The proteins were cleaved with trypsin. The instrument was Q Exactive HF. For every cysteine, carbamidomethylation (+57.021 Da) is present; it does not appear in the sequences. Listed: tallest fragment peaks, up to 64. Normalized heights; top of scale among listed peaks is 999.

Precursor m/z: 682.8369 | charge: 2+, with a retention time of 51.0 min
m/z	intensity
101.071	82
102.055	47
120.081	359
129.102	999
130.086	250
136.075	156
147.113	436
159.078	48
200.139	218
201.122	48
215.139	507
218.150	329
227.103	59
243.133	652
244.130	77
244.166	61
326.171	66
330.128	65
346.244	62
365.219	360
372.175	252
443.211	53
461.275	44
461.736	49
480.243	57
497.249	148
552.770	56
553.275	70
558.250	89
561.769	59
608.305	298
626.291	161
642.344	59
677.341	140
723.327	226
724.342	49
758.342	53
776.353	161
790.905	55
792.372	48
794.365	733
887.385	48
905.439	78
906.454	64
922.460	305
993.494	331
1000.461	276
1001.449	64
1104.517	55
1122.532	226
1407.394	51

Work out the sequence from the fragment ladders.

With a charge of 2+, the precursor at m/z 682.8369 amounts to 1363.659 Da as a neutral molecule.

Reading from the C-terminal end, the y series starts at water plus a proton (19.018):
y1 147.113: +128.095 = K
y2 218.150: +71.037 = A
y3 365.219: +147.069 = F
y4 480.243: +115.024 = D
y ion 608.305: +128.062 = maybe Q, or A + G; order not shown
y ion 723.327: +115.022 = D
y ion 794.365: +71.038 = A
y ion 922.460: +128.095 = K
y ion 993.494: +71.034 = A
y ion 1122.532: +129.038 = E
Last y -> MH+ (whole peptide): 242.13 = maybe E + L/I, or K + N; order not shown

The b series is read from the N-terminus and starts from a proton (1.007):
b2 243.133: +242.126 = maybe E + L/I, or K + N; order not shown
b3 372.175: +129.042 = E
b4 443.211: +71.036 = A
b6 642.344: +199.133 = maybe A + K; order not shown
b ion 1000.461: +358.117 = an open gap
The whole peptide (MH+ - H2O) lies 346.19 above the last b ion, matching an open gap

Together the steps give [242.126 Da]EAKAD[128.062 Da]DFAK, with each open stretch written as its mass.

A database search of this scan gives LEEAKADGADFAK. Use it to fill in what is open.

The gap of 242.126 is LE, calculated 242.127.
The gap of 128.062 is GA, calculated 128.059.
Total: 1363.662 Da calculated, 1363.659 Da from the precursor.

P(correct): 0.99
Assignments:
102.055 imm(E)
120.081 imm(F)
129.102 y1-H2O
130.086 y1-NH3
147.113 y1
200.139 y2-H2O
201.122 y2-NH3
215.139 a2
218.150 y2
243.133 b2
330.128 internal-EEA
365.219 y3
372.175 b3
443.211 b4
461.736 y9++
480.243 y4
497.249 y10++
552.770 y11-H2O++
553.275 y11-H2O++ M+1
561.769 y11++
608.305 y6
626.291 y12++
642.344 b6
723.327 y7
776.353 y8-H2O
794.365 y8
905.439 y9-NH3
922.460 y9
993.494 y10
1000.461 b10
1104.517 y11-H2O
1122.532 y11